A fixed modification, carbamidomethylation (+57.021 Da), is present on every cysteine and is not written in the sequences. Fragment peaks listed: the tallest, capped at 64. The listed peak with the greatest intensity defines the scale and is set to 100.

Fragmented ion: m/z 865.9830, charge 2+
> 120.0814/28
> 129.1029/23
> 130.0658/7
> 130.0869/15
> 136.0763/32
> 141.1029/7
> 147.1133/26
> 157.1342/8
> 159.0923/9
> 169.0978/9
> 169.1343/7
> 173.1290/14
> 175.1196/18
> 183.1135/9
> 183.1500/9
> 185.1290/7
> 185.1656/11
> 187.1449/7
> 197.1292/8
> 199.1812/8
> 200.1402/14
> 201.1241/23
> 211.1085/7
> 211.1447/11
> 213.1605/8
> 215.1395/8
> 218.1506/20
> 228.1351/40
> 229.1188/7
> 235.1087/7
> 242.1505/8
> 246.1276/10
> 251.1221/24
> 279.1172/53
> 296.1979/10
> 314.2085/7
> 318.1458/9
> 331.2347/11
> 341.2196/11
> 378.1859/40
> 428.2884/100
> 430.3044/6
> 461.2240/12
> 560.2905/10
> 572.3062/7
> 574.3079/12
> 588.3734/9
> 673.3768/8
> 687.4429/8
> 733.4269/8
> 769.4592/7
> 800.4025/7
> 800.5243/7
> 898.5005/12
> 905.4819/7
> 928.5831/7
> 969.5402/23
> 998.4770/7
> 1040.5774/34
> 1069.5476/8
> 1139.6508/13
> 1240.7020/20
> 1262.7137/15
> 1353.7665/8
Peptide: MFVLTVAAENQVPLAK
Assignment confidence: near certain
Elemental formula: C79H131N19O22S
Monoisotopic mass: 1729.9437 Da
Matched intensity: 69%
Protein: Cadherin-2 (CDH2, P19022)
Species: Homo sapiens
Precursor neutral mass: 1729.951 Da
What each peak is: [(147.11, "y1"), (218.15, "y2"), (331.23, "y3"), (428.29, "y4"), (769.46, "y7"), (898.50, "y8"), (969.54, "y9"), (1040.58, "y10"), (1139.65, "y11"), (1240.70, "y12"), (1353.77, "y13"), (279.12, "b2"), (378.19, "b3"), (129.10, "y1-18"), (130.09, "y1-17"), (200.14, "y2-18"), (201.12, "y2-17"), (314.21, "y3-17"), (574.31, "b5-18"), (673.38, "b6-18"), (251.12, "a2"), (157.13, "internal-LA-28"), (169.13, "internal-VP-28"), (183.15, "internal-PL-28"), (185.13, "internal-LA"), (185.17, "internal-VL-28"), (187.14, "internal-LT-28"), (197.13, "internal-VP"), (211.14, "internal-PL"), (213.16, "internal-VL"), (215.14, "internal-LT"), (228.14, "internal-QV"), (242.15, "internal-VAA"), (120.08, "imm. F")]

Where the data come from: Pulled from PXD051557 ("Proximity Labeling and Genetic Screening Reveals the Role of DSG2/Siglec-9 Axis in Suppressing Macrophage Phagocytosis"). The sample was taken from Homo sapiens. The sample: strain: A375 melanoma cell line; material: cells; extract: streptavidin enrichment of biotinylated proteins. Cleaved with trypsin. Acquisition details: instrument Q Exactive, fragmentation HCD.